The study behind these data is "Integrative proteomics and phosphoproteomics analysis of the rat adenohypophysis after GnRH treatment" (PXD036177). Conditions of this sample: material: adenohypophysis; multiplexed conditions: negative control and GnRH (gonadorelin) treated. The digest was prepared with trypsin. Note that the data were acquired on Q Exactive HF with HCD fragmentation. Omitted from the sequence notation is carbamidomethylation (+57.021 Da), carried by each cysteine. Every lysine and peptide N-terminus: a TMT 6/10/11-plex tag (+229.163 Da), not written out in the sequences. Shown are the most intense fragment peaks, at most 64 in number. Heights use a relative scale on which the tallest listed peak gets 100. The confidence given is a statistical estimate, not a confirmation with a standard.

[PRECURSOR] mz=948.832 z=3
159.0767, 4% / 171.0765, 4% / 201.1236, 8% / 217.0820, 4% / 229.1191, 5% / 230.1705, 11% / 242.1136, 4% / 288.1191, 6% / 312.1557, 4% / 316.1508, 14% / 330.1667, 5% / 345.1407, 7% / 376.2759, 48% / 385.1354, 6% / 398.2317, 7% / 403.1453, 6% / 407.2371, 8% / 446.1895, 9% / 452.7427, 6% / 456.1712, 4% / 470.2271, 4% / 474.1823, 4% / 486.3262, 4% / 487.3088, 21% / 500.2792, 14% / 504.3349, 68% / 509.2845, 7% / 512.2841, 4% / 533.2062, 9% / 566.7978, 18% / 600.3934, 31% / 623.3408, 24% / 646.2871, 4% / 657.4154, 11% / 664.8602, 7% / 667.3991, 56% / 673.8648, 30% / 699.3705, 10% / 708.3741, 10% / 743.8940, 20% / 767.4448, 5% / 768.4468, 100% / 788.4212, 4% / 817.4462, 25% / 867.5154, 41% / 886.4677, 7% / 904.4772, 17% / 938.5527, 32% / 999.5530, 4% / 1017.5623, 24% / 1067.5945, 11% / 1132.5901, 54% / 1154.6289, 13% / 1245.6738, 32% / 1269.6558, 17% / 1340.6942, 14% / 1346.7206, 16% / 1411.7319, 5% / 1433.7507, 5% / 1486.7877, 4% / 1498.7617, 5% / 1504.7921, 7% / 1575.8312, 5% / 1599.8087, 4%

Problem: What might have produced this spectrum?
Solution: GSLLGCSIDITSAADSEAVTYQK
Est. probability: 0.99

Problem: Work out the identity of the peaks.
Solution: 376.28 [y1], 504.33 [y2], 667.40 [y3], 768.45 [y4], 867.52 [y5], 938.55 [y6], 1067.59 [y7], 1154.63 [y8], 1269.66 [y9], 1340.69 [y10], 1411.73 [y11], 1498.76 [y12], 1599.81 [y13], 487.31 [b3], 600.39 [b4], 657.42 [b5], 817.45 [b6], 904.48 [b7], 1017.56 [b8], 1132.59 [b9], 1245.67 [b10], 1346.72 [b11], 1433.75 [b12], 1504.79 [b13], 1575.83 [b14], 486.33 [y2-H2O], 886.47 [b7-H2O], 999.55 [b8-H2O], 1486.79 [b13-H2O], 159.08 [int(SA)], 201.12 [int(SL)], 217.08 [int(SE)], 229.12 [int(ID)], 288.12 [int(SEA)], 312.16 [int(DIT-H2O)], 316.15 [int(SID)], 330.17 [int(DIT)], 345.14 [int(SAAD)], 403.15 [int(ADSE)], 230.17 [whole tag]

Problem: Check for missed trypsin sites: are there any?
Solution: No.

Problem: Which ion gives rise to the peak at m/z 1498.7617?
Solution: The signal at m/z 1498.7617 corresponds to y12, namely the last 12 residues (SAADSEAVTYQK), charge 1+.

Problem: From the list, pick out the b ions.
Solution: b3, b4, b5, b6, b7, b8, b9, b10, b11, b12, b13 and b14.

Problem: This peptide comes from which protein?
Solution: Calpain-2 catalytic subunit (Capn2, Q07009), residues 235 to 257.